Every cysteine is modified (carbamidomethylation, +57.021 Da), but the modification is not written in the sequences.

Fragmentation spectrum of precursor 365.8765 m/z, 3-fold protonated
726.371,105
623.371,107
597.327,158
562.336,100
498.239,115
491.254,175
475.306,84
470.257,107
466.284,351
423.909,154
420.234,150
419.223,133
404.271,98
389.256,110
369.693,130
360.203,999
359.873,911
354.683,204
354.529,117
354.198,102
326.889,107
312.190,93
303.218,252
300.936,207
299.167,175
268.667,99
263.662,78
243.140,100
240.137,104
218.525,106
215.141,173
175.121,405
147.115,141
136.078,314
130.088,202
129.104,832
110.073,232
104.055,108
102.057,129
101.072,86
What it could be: {"QKIEMYKR": 0.99}
Modified residues: none; Molecular formula: C48H82N14O13S; Monoisotopic mass: 1094.5906 Da; Precursor error: +15.5 ppm; Matched intensity: 53%; Taxon: Brochothrix thermosphacta; Observed mass: 1094.608 Da; Order taken from the database: Q1-K2
Peaks accounted for: 175.121 (y1), 303.218 (y2), 466.284 (y3), 597.327 (y4), 299.167 (y4²⁺), 726.371 (y5), 420.234 (y6²⁺), 354.683 (y5-H2O²⁺), 240.137 (b2-NH3), 101.072 (a1), 359.873 (precursor-H2O³⁺), 360.203 (precursor-NH3³⁺), 102.057 (Imm-E), 104.055 (Imm-M), 136.078 (Imm-Y)

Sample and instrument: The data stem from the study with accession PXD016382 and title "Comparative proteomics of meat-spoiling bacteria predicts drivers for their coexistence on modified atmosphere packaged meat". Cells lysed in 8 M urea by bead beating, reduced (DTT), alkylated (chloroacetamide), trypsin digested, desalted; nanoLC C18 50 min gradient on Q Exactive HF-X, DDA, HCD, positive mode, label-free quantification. Recorded for this sample: material: bacterial cells; medium: meat simulation medium; time: exponential growth phase. Proteins were cut into peptides with trypsin. The instrument in this experiment was Q Exactive HF-X; ions were fragmented by HCD.